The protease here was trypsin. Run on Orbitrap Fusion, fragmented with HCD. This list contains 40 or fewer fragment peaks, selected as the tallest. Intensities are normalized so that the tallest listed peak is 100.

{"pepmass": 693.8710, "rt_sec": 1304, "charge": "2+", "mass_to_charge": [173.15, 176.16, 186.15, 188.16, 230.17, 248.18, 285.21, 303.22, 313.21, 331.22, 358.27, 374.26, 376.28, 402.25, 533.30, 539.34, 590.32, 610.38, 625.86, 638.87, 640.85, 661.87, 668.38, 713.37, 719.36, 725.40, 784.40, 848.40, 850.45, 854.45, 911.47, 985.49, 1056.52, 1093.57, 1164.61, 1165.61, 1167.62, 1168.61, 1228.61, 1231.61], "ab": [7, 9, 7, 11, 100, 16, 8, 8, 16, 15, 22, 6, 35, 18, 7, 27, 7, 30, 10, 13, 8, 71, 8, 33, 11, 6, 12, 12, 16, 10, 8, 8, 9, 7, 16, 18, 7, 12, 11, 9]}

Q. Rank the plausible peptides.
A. [TMT6plex]-TAMGEEYK[TMT6plex]
Probability correct: 0.99

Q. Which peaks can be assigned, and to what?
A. whole tag 230.17 | a1 303.22 | b1 331.22 | y1-18 358.27 | a2 374.26 | y1 376.28 | b2 402.25 | b3 533.30 | y2 539.34 | b4 590.32 | y3 668.38 | b5 719.36 | b6 848.40 | y5 854.45 | y6 985.49 | y7 1056.52

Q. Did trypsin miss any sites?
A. There are none.

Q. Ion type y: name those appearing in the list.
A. y1, y2, y3, y5, y6 and y7.

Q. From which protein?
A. Tryptophan--tRNA ligase, cytoplasmic (Wars1, Q6P7B0), residues 56 to 63 (shared; other genes: 1).